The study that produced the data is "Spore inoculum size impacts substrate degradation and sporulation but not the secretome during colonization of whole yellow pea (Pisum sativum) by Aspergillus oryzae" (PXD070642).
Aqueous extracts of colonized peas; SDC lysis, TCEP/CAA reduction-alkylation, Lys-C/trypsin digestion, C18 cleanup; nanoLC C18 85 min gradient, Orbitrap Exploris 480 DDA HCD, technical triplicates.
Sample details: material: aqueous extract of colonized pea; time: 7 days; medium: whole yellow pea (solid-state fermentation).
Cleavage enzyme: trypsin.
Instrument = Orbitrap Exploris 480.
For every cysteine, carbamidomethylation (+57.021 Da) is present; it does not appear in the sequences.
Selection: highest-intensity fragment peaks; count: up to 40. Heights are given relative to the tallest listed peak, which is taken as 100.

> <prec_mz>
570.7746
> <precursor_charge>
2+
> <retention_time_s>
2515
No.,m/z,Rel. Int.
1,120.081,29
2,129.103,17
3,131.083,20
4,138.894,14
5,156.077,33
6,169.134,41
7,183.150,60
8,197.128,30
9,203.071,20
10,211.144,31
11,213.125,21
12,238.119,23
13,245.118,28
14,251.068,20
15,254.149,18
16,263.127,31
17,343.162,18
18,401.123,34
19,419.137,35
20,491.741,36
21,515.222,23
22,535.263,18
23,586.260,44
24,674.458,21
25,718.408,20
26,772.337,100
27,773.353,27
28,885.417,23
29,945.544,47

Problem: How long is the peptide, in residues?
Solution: Its length is 11 residues.

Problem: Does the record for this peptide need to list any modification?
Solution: None.

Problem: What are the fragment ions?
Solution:
772.337 → y7
586.260 → y6
491.741 → y9 2+
156.077 → y1
515.222 → y5
238.119 → b3-H2O
885.417 → y8
131.083 → a2

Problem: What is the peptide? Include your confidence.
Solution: GTPLWASNTGH (prob. 99%)

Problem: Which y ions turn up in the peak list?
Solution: y1, y5, y6, y7, y8 and y9.

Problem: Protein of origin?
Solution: DNA, SC005 (AO090005000502, Q2USA8, Aspergillus oryzae), residues 104 to 114.

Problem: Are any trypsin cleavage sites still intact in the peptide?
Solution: No missed sites.

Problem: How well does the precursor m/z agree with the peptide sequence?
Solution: Referenced to the computed m/z of 570.7753, the error is -1.2 ppm.